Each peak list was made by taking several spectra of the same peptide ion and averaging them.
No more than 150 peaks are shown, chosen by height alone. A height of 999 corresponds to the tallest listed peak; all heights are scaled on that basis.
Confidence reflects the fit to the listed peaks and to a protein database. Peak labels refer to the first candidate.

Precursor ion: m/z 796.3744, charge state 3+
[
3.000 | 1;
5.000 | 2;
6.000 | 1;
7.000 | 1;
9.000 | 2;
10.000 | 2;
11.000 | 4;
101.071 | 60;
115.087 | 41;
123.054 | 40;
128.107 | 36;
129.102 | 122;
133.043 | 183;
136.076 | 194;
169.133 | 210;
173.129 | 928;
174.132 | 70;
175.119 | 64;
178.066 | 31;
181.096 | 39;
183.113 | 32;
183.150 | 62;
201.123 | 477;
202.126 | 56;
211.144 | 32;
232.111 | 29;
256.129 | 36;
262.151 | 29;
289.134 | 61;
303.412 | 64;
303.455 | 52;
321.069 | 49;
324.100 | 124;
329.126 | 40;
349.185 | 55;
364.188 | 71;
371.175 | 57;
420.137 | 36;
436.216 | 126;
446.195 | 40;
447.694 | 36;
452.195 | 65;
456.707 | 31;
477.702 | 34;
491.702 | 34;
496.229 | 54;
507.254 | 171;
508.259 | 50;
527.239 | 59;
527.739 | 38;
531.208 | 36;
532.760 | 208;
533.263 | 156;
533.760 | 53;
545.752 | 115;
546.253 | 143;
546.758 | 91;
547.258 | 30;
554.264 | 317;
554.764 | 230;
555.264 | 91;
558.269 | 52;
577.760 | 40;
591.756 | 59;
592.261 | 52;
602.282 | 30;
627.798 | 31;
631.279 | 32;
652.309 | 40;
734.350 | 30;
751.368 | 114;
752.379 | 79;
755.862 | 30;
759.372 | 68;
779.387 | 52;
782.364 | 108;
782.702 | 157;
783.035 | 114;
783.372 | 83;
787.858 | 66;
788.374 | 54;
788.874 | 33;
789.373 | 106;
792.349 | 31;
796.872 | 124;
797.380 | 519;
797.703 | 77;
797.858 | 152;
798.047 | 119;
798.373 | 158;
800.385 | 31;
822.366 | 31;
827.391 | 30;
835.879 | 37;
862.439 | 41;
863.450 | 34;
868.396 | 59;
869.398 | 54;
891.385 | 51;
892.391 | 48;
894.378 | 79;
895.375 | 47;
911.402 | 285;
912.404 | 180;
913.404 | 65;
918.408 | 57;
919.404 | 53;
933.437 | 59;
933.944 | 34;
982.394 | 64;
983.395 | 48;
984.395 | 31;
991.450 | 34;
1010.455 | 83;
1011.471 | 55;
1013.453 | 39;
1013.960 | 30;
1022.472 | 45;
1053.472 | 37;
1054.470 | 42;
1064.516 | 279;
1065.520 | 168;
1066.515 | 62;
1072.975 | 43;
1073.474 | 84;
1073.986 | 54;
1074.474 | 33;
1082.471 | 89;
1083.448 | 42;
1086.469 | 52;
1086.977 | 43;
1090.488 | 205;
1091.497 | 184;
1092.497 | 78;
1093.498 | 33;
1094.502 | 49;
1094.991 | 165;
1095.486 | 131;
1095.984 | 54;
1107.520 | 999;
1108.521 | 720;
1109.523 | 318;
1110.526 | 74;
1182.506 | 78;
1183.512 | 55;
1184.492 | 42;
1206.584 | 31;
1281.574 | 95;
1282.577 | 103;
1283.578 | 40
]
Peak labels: y1 +R (175.12), y2 +S (262.15), y3 +S (349.19), y4 +S (436.22), y5 +A (507.25), y15++ (868.40), b2 +TV (201.12), b3 +Y (364.19), b5 +C[Carbamidomethyl]K (652.31), b7 +PI (862.44), b8 +C[Carbamidomethyl] (1022.47), b9 +C[Carbamidomethyl] (1182.51), b9++ (591.76), b10 +V (1281.57), y9-H2O (991.45), y9-H2O++ (496.23), b2-H2O (183.11), b17-NH3++ (1011.47), b18-H2O++ (1054.47), a2 (173.13), int(PIC[Carbamidomethyl]) (371.18), int(C[Carbamidomethyl]C[Carbamidomethyl]V) (420.14), int(YC[Carbamidomethyl]K) (452.20), int(PIC[Carbamidomethyl]C[Carbamidomethyl]) (531.21), imm(C(cam)) (133.04), imm(Y) (136.08), a2 M+1 (174.13), b2 M+1 (202.13), y5 M+1 (508.26), b9++ M+1 (592.26), b7 M+1 (863.45), b9 M+1 (1183.51), b10 M+1 (1282.58), b10 M+2 (1283.58)
Potential peptides:
1) TVYC[Carbamidomethyl]KPIC[Carbamidomethyl]C[Carbamidomethyl]VPVC[Carbamidomethyl]SRASSSR - 99%
PTMs: carbamidomethylation on C4, carbamidomethylation on C8, carbamidomethylation on C9 and carbamidomethylation on C13; Formula: C97H163N31O31S4; Matched intensity: 25%; Residues the ladder does not order: T1-V2, C4-K5, P6-I7, P11-R15

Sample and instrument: The sample was sourced from Escherichia coli. Fragmentation: HCD.